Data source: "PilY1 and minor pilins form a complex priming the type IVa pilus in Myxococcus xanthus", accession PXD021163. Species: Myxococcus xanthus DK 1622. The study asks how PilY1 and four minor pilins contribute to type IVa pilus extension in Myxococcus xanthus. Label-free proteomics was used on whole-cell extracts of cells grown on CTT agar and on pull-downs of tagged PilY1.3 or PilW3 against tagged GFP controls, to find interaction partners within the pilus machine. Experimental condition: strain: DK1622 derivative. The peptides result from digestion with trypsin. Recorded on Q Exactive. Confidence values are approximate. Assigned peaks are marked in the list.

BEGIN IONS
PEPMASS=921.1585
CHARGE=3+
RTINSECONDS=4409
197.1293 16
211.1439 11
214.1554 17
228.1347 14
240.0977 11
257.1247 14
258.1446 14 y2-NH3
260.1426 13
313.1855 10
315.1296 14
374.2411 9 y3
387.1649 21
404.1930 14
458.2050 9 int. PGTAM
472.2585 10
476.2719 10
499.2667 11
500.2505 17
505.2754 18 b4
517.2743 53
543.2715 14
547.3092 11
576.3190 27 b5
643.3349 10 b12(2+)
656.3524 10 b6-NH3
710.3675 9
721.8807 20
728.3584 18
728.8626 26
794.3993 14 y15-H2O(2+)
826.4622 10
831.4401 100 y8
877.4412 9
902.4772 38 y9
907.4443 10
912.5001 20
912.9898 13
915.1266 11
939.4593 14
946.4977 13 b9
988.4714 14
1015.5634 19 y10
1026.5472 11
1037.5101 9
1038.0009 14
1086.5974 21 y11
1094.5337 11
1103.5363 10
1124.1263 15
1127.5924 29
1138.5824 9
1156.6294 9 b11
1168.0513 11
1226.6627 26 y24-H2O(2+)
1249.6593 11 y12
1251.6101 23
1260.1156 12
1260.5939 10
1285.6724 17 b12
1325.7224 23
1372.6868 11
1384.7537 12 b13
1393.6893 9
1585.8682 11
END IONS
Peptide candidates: {"KYNVAPVSSPIEVQYAIAPGTAMVQK": 0.90}
Calculated monoisotopic mass: 2760.4520 Da
Error: +0.6 ppm
Species: Myxococcus xanthus
Precursor neutral mass: 2760.454 Da
Stretches of unproven order: K1-V4, P6-S9, P10-I11, P19-M23, V24-K26